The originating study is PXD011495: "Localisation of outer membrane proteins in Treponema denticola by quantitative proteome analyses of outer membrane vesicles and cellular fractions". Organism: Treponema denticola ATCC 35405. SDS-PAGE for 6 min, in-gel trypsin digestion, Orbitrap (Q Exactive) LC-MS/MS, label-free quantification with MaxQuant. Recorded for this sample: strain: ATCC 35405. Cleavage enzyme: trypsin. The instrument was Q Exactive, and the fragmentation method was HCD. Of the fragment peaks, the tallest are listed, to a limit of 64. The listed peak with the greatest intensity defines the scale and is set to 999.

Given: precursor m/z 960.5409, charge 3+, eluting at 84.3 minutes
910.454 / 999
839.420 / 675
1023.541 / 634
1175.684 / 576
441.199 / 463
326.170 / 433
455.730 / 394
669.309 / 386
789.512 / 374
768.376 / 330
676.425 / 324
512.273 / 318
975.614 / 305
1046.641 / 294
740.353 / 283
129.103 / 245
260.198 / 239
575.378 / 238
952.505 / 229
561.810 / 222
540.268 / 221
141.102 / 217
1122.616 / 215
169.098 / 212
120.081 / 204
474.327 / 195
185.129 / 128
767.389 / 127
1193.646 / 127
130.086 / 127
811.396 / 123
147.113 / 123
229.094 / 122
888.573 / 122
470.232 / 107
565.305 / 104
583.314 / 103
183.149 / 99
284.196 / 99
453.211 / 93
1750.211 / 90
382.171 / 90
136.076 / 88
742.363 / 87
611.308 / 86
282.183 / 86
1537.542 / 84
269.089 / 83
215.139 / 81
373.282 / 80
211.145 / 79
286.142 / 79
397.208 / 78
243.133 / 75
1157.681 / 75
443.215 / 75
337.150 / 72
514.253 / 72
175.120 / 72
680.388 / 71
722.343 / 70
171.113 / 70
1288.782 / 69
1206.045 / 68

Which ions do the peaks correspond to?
[(147.113, "y1"), (260.198, "y2"), (373.282, "y3"), (474.327, "y4"), (575.378, "y5"), (676.425, "y6"), (789.512, "y7"), (888.573, "y8"), (975.614, "y9"), (1046.641, "y10"), (1175.684, "y11"), (1288.782, "y12"), (169.098, "b2"), (282.183, "b3"), (397.208, "b4"), (611.308, "b6"), (740.353, "b7"), (839.420, "b8"), (910.454, "b9"), (1023.541, "b10"), (1122.616, "b11"), (1193.646, "b12"), (129.103, "y1-H2O"), (130.086, "y1-NH3"), (1157.681, "y11-H2O"), (722.343, "b7-H2O"), (141.102, "a2"), (583.314, "a6"), (171.113, "internal VA"), (183.149, "internal PL-CO"), (185.129, "internal AI"), (211.145, "internal PL"), (215.139, "internal LT"), (229.094, "internal NN"), (243.133, "internal IE"), (284.196, "internal VAI"), (326.170, "internal PLD"), (441.199, "internal PLDD"), (443.215, "internal LDDV"), (540.268, "internal PLDDV"), (669.309, "internal PLDDVE")]

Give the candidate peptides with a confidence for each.
APLDDVEVAIVAIGNNIEASVLTTTLLK (confidence 0.99)

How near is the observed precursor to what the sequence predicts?
Referenced to the computed m/z of 960.5374, the error is +3.7 ppm.